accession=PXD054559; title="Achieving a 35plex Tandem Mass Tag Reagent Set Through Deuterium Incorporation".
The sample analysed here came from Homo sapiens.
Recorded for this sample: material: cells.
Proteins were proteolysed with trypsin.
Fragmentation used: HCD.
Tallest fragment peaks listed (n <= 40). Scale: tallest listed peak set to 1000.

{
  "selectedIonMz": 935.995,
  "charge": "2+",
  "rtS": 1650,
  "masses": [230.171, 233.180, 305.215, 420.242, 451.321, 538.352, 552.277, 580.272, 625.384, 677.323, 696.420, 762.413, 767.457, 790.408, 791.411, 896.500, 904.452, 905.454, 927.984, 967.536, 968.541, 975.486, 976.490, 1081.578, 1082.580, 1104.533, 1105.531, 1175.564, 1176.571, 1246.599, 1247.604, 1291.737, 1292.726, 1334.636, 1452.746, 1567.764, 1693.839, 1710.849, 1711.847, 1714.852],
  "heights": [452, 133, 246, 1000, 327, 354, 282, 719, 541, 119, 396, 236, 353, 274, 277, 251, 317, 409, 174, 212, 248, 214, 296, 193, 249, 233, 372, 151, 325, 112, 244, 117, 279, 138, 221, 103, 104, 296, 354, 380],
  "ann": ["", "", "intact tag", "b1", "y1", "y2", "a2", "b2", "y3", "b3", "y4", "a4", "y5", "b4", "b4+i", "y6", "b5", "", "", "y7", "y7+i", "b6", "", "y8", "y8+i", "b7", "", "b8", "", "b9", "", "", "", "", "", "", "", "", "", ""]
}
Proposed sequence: (+304.21)-DC(+57.02)PLNAEAASSK(+304.21) (near certain)
Chemical formula: C66[13C]14H133N17[15N]4O27S
Protein's organism: Homo sapiens
Precursor neutral mass: 1869.975 Da
Order not fixed by the main ion series: none